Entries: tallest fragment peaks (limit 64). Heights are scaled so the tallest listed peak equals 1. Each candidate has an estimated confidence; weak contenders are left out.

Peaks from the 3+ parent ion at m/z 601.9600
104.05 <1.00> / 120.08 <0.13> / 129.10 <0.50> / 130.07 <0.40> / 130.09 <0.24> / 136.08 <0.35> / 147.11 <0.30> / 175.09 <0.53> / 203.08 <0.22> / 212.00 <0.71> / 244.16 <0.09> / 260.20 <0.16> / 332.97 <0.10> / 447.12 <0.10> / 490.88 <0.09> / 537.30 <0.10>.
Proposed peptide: MAGDKFDM[Oxidation]EILNYIK
How sure: probable, 90%
Mods: oxidation on M8; Bonds covered: 4 of 14; Measured neutral mass: 1802.858 Da
Peaks accounted for:
104.05 → Imm-M
120.08 → Imm-F
129.10 → y1-H2O
130.09 → y1-NH3
136.08 → Imm-Y
147.11 → y1
175.09 → a2
203.08 → b2
260.20 → y2
537.30 → y4

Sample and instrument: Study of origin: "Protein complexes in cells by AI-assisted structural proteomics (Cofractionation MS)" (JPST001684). Material from Bacillus subtilis subsp. subtilis str. 168 was analysed. Experimental condition: strain: 168. Proteolytic enzyme: trypsin. The instrument used was Q Exactive.